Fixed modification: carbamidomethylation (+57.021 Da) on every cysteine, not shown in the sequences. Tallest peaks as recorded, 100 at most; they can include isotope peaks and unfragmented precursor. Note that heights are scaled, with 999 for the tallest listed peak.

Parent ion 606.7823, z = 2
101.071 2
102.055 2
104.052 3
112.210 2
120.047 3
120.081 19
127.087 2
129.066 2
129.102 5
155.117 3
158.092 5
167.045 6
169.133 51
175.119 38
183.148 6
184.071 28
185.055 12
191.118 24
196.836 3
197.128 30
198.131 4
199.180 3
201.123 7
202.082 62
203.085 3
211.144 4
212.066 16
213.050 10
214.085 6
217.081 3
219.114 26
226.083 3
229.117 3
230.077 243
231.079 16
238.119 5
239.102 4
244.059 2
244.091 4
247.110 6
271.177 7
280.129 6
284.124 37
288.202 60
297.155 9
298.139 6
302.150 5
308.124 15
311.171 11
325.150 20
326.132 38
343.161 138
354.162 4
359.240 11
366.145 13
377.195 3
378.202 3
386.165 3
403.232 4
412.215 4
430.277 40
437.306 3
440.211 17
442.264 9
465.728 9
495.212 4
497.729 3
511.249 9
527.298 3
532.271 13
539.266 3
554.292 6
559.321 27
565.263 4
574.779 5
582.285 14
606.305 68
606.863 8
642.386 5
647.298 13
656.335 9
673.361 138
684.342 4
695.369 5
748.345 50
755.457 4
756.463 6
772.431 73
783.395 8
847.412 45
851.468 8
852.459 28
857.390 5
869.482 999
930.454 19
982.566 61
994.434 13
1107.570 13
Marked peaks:
y1 +R	175.12
y2 +I	288.20
y3 +D	403.23
y4 +E	532.27
y5 +D	647.30
y6 +T	748.35
y7 +V	847.41
y8(2+) +M(ox)	497.73
b2 +AF	219.11
b3 +M(ox)	366.15
y1-NH3	158.09
y2-NH3	271.18
y8-CH4SO	930.45
y8-CH4SO(2+)	465.73
b3-CH4SO	302.15
a2	191.12
p-CH4SO(2+)	574.78
Imm-E	102.06
Imm-M	104.05
Imm-F	120.08
Proposed sequence: AFM(ox)VTDEDIR
Assignment confidence: 90%
Precursor mass error: +0.7 ppm
Intensity explained: 13%
Backbone bonds with an ion: 8 of 9
Measured neutral mass: 1211.550 Da

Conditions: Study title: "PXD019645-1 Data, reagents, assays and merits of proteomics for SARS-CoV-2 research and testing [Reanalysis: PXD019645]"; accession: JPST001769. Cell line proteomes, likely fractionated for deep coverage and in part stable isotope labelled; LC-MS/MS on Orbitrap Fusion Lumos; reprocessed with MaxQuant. Proteins were cut into peptides with trypsin. Instrument = Orbitrap Fusion Lumos.